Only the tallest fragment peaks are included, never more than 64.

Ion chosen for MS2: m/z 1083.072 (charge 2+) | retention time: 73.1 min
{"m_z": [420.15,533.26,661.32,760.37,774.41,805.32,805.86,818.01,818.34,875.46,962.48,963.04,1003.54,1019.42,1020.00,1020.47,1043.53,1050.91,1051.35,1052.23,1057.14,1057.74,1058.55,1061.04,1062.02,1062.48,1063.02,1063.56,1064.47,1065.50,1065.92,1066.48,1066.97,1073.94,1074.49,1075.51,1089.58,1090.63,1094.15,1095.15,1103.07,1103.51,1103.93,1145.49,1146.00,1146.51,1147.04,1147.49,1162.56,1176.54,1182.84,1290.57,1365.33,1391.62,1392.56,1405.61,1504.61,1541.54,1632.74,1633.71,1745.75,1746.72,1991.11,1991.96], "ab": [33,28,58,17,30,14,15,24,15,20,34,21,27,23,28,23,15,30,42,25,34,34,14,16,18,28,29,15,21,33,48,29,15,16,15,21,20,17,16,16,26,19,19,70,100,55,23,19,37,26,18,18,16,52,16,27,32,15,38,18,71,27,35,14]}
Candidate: [+304.2071]-DIQLTQSPSSLSASVGDR
Estimated probability: 0.99
Modifications: a TMTpro tag on the N-terminus
Calculated monoisotopic mass: 2164.1296 Da
Explained intensity: 39%
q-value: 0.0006
Precursor neutral mass: 2164.129 Da
Order taken from the database: P8-D17
Labelled peaks: 1745.75 = y17; 1145.49 = y12-NH3; 661.32 = b3; 1391.62 = y14; 1632.74 = y16; 1162.56 = y12; 1991.11 = b17; 420.15 = b1; 1504.61 = y15; 774.41 = b4; 1062.48 = a7; 533.26 = b2 or y5; 1746.72 = y17 iso1; 1003.54 = b6; 1075.51 = y11; 875.46 = b5; 1633.71 = y16 iso1; 1290.57 = y13; 1073.94 = p-H2O(2+); 1392.56 = y14 iso1; 1991.96 = b17 iso1

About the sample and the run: Material from Macaca mulatta was analysed. Sample conditions: run type: fraction series; material: seminal fluid; mixed conditions: pre-THC, moderate THC, heavy THC and post-discontinuation samples plus pooled reference. Proteolysis was carried out with trypsin. Measured on Orbitrap Fusion. Fragments were measured at unit resolution, so match them within 0.5 m/z.